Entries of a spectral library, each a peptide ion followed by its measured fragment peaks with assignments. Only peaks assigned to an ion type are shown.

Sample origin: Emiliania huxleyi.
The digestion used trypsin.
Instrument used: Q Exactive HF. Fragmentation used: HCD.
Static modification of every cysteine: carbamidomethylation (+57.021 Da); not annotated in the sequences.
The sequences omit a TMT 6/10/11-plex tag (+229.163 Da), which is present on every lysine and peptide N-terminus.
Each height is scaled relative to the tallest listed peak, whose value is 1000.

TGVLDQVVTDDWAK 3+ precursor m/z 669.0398
101.0714:55 immonium Q
159.0919:549 immonium W
173.1287:72 internal VT-28
183.1131:70 internal VT-18
199.0715:46 internal TD-18
201.1236:107 internal VT
217.0821:100 internal TD
229.1186:213 internal LD
230.1705:734 whole tag
244.0931:161 internal DQ
308.6863:46 y3-17^2+
331.2183:42 b1
332.1090:88 internal TDD
357.1773:40 internal LDQ
359.2495:44 y1-17
376.2760:1000 y1
388.2393:133 b2
429.3023:53 y2-18
447.3132:837 y2
459.3134:140 a3
487.3082:615 b3
600.3920:386 b4
633.3914:165 y3
715.4191:274 b5
748.4196:44 y4
843.4783:375 b6
942.5464:111 b7
964.4964:57 y6
How sure: 99%

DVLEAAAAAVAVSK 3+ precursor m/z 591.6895
230.1706:1000 whole tag
376.2762:685 y1
463.3083:289 y2
562.3770:147 y3
633.4143:89 y4
686.3932:139 b4
757.4301:137 b5
828.4692:80 b6
899.5059:60 b7
How sure: 98%

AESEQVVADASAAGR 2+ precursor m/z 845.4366
112.0873:48 immonium R-17
158.0927:197 y1-17
159.0768:52 internal AS
175.1192:182 y1
187.0718:35 internal AD
212.1033:104 internal ASA-18
215.1141:85 y2-17
230.1139:38 internal ASA
230.1705:955 whole tag
232.1405:53 y2
273.2127:262 a1
286.1403:54 internal VAD
286.1514:116 y3-17
301.1510:41 internal ASAA
301.2076:331 b1
303.1778:46 y3
357.1887:33 y4-17
374.2148:51 y4
402.2554:172 a2
430.2501:376 b2
461.2471:45 y5
489.2873:67 a3
499.2717:32 b3-18
514.2739:83 y6-18
515.2585:44 y6-17
517.2825:145 b3
532.2842:1000 y6
618.3300:105 a4
646.3250:289 b4
647.3093:30 y7
718.3483:95 y8
746.3896:89 a5
756.3729:34 b5-18
774.3832:469 b5
817.4160:89 y9
873.4522:313 b6
916.4861:53 y10
972.5208:130 b7
1043.5582:38 b8
1044.5404:48 y11
1158.5854:104 b9
1260.6184:39 y13
How sure: 99%

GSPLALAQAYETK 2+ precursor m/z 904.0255
136.0759:68 immonium Y
183.1494:80 internal PL-28
185.0922:51 internal SP
200.1030:27 internal AQ
211.1442:58 internal PL
230.1705:1000 whole tag
259.1967:61 a1
282.1815:68 internal PLA
287.1918:199 b1
346.2290:256 a2
374.2239:262 b2
376.2760:426 y1
477.3238:212 y2
556.3661:147 a4
584.3608:263 b4
606.3661:83 y3
627.4026:77 a5
655.3978:235 b5
768.4824:100 b6
769.4313:60 y4
839.5206:61 b7
840.4664:47 y5
967.5778:58 b8
968.5251:24 y6
1038.6134:37 b9
1039.5641:53 y7
How sure: 99%